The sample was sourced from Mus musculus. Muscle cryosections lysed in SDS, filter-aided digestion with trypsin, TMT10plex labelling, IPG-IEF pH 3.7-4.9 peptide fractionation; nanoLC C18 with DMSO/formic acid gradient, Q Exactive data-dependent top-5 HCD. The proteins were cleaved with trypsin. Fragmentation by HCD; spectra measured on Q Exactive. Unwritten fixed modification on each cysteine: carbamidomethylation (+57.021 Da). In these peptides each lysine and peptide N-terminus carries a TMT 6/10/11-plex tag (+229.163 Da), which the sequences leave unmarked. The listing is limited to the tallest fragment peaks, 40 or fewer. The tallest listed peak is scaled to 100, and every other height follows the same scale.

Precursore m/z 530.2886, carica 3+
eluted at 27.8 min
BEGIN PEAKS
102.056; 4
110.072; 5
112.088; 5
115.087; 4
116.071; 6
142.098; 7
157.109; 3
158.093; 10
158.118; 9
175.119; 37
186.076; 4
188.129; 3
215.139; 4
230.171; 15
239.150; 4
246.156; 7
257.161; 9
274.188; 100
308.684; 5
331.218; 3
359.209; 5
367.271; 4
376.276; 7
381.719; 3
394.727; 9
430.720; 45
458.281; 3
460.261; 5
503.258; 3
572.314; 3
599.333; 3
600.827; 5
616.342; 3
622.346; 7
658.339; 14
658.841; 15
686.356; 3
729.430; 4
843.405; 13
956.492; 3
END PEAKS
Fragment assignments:
y1	175.119
y2	274.188
y5	503.258
y6	616.342
y7	729.430
b1	331.218
b2	460.261
b3++	308.684
b5++	430.720
b8++	572.314
b9++	600.827
b10++	658.339
y1-H2O	157.109
y1-NH3	158.093
y2-NH3	257.161
b3-NH3	599.333
b5-NH3	843.405
b6-NH3	956.492
immonium E	102.056
immonium R-NH3	112.088
tag ion	230.171
b10++ iso1	658.841
Potential peptides:
#1 TEREDILGGDVR [0.99]
Modified residues: only the fixed ones
Error: +1.3 ppm
Matched intensity: 77%
Cleavages seen: 10 of 11
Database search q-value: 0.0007
From protein: Xin actin-binding repeat-containing protein 2 (Xirp2, Q4U4S6)
Organism: Mus musculus